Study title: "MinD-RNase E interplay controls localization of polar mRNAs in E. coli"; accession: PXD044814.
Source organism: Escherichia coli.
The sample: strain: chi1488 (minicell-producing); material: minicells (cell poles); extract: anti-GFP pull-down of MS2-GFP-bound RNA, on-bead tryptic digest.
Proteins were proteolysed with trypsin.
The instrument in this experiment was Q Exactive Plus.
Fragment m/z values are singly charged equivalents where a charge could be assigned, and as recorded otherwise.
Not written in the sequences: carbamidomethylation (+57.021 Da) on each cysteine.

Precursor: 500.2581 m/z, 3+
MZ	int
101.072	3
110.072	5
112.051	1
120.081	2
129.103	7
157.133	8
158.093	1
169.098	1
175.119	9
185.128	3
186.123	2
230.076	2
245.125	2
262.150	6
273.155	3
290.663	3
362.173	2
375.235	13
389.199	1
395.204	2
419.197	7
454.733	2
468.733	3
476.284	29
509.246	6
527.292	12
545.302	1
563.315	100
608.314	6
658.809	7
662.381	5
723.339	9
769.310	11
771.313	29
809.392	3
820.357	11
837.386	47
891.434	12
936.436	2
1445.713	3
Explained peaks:
| m/z | ion |
|---|---|
| 175.12 | y1 |
| 262.15 | y2 |
| 375.24 | y3 |
| 476.28 | y4 |
| 563.32 | y5 |
| 662.38 | y6 |
| 395.20 | b4 |
| 509.25 | b5 |
| 608.31 | b6 |
| 723.34 | b7 |
| 362.17 | b7^2 |
| 837.39 | b8 |
| 419.20 | b8^2 |
| 468.73 | b9^2 |
| 158.09 | y1-NH3 |
| 245.13 | y2-NH3 |
| 545.30 | y5-H2O |
| 273.16 | y5-H2O^2 |
| 820.36 | b8-NH3 |
| 809.39 | a8 |
| 230.08 | internal DN |
| 110.07 | Imm-H |
Leading candidate: SGLHNVDNVSTISR, probability 0.99
Mods: none; Theoretical neutral mass: 1497.7536 Da; Share of listed intensity explained: 71%; Backbone bonds with an ion: 10 of 13; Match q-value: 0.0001; Taxon: Escherichia coli; Observed mass: 1497.752 Da; Residues the ladder does not order: S1-H4